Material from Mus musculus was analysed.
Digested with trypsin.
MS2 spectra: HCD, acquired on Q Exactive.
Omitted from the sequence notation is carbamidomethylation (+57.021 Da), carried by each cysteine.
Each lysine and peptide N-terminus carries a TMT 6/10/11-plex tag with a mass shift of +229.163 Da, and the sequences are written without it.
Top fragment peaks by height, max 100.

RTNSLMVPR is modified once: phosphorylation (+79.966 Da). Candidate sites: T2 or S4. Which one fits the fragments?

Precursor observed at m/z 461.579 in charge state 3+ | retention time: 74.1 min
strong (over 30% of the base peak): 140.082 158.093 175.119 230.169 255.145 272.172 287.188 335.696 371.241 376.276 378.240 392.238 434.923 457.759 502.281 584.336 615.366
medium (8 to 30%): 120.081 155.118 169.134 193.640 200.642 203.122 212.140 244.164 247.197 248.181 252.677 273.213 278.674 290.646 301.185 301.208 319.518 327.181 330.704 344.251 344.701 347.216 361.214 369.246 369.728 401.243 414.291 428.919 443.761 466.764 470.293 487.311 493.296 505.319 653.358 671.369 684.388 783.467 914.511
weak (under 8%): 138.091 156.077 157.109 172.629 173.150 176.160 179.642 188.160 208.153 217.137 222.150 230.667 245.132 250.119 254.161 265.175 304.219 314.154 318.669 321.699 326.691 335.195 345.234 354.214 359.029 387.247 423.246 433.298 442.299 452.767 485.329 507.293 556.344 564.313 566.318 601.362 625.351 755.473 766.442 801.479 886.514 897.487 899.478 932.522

The modification must be on S4, not on T2, to fit b2 2+ at 244.164, b3 2+ at 301.185 and b3 at 601.362. The site is S4, and the peptide is written RTNS[Phospho]LMVPR.

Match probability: 99%
Marked peaks: y2-NH3 (255.145), y4 (502.281), y2 (272.172), y1 (175.119), b4-H3PO4 2+ (335.696), intact tag (230.169), b5-H3PO4 2+ (392.238), y3 (371.241), b3-NH3 (584.336), y1-NH3 (158.093), y5 (615.366), b6-H3PO4 2+ (457.759), precursor-H3PO4 3+ (428.919), b2 2+ (244.164), b3 2+ (301.185), y6-H3PO4 (684.388), b1 2+ (193.640), b2-NH3 (470.293), b5-H3PO4 (783.467), b6-H3PO4 (914.511), LM internal (245.132), y8-H3PO4 (899.478), y2-H2O (254.161), y1-H2O (157.109), y3-NH3 (354.214), b3 (601.362), b7-H3PO4 2+ (507.293), LM-CO internal (217.137)